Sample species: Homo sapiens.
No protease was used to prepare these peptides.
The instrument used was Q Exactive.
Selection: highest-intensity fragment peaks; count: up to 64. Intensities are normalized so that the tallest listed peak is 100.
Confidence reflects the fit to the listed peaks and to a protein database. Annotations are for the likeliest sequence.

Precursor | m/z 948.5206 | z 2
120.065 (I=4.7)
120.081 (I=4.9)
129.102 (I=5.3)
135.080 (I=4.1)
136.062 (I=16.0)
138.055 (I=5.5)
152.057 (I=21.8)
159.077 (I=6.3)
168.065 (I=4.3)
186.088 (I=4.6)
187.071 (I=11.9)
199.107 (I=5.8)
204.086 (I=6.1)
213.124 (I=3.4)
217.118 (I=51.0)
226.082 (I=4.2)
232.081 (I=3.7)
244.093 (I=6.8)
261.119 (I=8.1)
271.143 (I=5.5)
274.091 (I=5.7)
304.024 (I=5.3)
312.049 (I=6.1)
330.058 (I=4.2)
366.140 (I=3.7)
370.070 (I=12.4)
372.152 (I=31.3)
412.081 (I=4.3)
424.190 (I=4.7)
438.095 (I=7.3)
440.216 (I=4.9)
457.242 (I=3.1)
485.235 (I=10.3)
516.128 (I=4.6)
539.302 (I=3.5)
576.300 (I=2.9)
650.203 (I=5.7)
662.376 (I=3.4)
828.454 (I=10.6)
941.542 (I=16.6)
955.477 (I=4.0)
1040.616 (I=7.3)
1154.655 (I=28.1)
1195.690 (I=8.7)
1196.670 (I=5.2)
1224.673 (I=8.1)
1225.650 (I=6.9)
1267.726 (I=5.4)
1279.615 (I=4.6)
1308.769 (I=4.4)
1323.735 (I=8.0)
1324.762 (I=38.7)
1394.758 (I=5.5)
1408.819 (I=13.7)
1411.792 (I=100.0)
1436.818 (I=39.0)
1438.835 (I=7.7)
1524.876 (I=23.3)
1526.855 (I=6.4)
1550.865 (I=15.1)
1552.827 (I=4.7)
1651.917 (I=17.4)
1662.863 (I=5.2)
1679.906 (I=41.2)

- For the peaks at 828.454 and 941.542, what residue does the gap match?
  The step is 113.088; leucine or isoleucine (L/I) has residue mass 113.084 and matches it.

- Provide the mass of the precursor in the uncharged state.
  That works out to 1895.027 Da: (m/z − 1.00728) × 2.

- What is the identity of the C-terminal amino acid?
  Threonine, written T.

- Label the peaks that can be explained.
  {"y1 +T": 120.065, "y2 +P": 217.118, "y7": 828.454, "y8 +L": 941.542, "y9 +V": 1040.616, "y10 +N": 1154.655, "y11 +L": 1267.726, "y12 +G": 1324.762, "y13 +S": 1411.792, "y14 +I": 1524.876, "b2 +DA": 187.071, "b3 +G": 244.093, "b4 +Q": 372.152, "b5 +I": 485.235, "b10": 955.477, "b12 +LR": 1224.673, "b13 +V": 1323.735, "b13++": 662.376, "b14 +I": 1436.818, "b15 +N": 1550.865, "b16 +E": 1679.906, "y2-H2O": 199.107, "y13-NH3": 1394.758, "b3-H2O": 226.082, "b16-NH3": 1662.863, "a2": 159.077, "a5": 457.242, "a12": 1196.670, "a14": 1408.819, "a16": 1651.917, "internal GQ": 186.088}

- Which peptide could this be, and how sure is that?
  DAGQISGLNVLRVINEPT (prob. 99%)

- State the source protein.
  Stress-70 protein, mitochondrial (HSPA9, P38646), residues 207 to 224.